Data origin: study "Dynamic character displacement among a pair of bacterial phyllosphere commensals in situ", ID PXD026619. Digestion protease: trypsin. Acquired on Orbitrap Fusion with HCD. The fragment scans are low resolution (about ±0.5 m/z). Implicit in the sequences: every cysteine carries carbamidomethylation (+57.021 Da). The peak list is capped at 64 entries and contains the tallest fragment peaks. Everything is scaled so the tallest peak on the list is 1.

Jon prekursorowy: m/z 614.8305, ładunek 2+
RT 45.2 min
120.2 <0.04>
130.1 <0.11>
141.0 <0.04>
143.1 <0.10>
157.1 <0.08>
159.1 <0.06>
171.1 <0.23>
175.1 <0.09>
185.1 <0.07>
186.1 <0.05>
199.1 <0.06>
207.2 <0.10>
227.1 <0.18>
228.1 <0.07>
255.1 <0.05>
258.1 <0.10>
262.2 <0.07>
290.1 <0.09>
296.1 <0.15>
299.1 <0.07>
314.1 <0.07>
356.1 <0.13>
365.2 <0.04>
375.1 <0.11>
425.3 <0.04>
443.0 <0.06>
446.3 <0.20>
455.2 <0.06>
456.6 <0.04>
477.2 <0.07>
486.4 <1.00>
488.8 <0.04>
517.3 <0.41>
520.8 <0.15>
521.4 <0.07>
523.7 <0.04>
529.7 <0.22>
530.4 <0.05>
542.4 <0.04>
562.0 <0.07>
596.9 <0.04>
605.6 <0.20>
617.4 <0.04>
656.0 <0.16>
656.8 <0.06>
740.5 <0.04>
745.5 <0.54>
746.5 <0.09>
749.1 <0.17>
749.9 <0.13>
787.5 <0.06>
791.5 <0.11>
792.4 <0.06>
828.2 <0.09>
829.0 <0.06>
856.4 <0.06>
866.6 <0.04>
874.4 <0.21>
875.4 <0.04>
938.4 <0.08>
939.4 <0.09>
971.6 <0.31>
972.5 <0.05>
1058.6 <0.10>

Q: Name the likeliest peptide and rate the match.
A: VASPEEVAATVR 0.99

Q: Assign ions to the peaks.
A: 143.1 -> a2; 157.1 -> y1-H2O; 171.1 -> b2; 175.1 -> y1; 258.1 -> b3; 375.1 -> y3; 446.3 -> y4; 486.4 -> y9^2+; 517.3 -> y5; 520.8 -> y10-H2O^2+; 529.7 -> y10^2+; 605.6 -> precursor-H2O^2+; 745.5 -> y7; 746.5 -> y7 M+1; 856.4 -> y8-H2O; 874.4 -> y8; 875.4 -> y8 M+1; 971.6 -> y9; 972.5 -> y9 M+1; 1058.6 -> y10

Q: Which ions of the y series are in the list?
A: y1, y3, y4, y5, y7, y8, y9 and y10.

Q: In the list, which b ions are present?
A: b2 and b3.

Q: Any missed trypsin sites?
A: Missed sites: 0.

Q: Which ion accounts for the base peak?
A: m/z 486.4 is assigned as y9^2+, that is, the last 9 residues (PEEVAATVR), charge 2+.